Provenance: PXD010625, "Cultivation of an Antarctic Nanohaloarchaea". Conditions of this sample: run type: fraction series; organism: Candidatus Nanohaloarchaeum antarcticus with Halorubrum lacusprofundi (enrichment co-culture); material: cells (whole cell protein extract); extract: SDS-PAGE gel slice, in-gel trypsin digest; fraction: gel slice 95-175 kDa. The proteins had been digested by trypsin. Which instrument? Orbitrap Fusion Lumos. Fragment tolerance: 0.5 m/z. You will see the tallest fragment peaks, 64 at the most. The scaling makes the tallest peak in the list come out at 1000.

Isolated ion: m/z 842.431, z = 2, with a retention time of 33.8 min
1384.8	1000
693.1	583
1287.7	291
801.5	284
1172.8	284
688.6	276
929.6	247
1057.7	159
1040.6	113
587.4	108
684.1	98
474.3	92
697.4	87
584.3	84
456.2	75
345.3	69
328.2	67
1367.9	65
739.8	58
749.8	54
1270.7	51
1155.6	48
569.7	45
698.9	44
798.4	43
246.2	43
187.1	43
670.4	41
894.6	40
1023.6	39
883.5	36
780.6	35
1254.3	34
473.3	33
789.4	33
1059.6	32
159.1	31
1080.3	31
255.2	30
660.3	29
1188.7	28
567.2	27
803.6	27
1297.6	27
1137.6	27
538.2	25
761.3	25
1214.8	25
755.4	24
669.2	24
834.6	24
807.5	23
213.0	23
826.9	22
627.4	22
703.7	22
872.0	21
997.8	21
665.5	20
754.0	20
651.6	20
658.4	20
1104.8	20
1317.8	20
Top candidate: DALPDDQQLTLEVAR
Estimated confidence: 0.99
Modifications: none; Calculated mass: 1682.8475 Da; Share of listed intensity explained: 73%; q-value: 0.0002; Neutral mass: 1682.847 Da; Order not fixed by the main ion series: D1-A2, A14-R15
What each peak is:
1384.8	1000 [y12]
693.1	583 [y12(2+)]
1287.7	291 [y11]
801.5	284 [y7]
1172.8	284 [y10]
688.6	276 [y6]
929.6	247 [y8]
1057.7	159 [y9]
1040.6	113 [y9-17]
587.4	108 [y5]
684.1	98 [y12-18(2+)]
474.3	92 [y4]
697.4	87 [?]
584.3	84 [?]
456.2	75 [?]
345.3	69 [y3]
328.2	67 [?]
1367.9	65 [?]
739.8	58 [?]
749.8	54 [?]
1270.7	51 [y11-17]
1155.6	48 [y10-17]
569.7	45 [?]
698.9	44 [?]
798.4	43 [?]
246.2	43 [y2]
187.1	43 [b2]
670.4	41 [y6-18]
894.6	40 [?]
1023.6	39 [?]
883.5	36 [b8]
780.6	35 [?]
1254.3	34 [?]
473.3	33 [?]
789.4	33 [?]
1059.6	32 [?]
159.1	31 [a2]
1080.3	31 [?]
255.2	30 [?]
660.3	29 [?]
1188.7	28 [?]
567.2	27 [?]
803.6	27 [?]
1297.6	27 [?]
1137.6	27 [?]
538.2	25 [?]
761.3	25 [?]
1214.8	25 [?]
755.4	24 [b7]
669.2	24 [?]
834.6	24 [?]
807.5	23 [?]
213.0	23 [?]
826.9	22 [?]
627.4	22 [b6]
703.7	22 [?]
872.0	21 [?]
997.8	21 [?]
665.5	20 [?]
754.0	20 [?]
651.6	20 [?]
658.4	20 [?]
1104.8	20 [?]
1317.8	20 [?]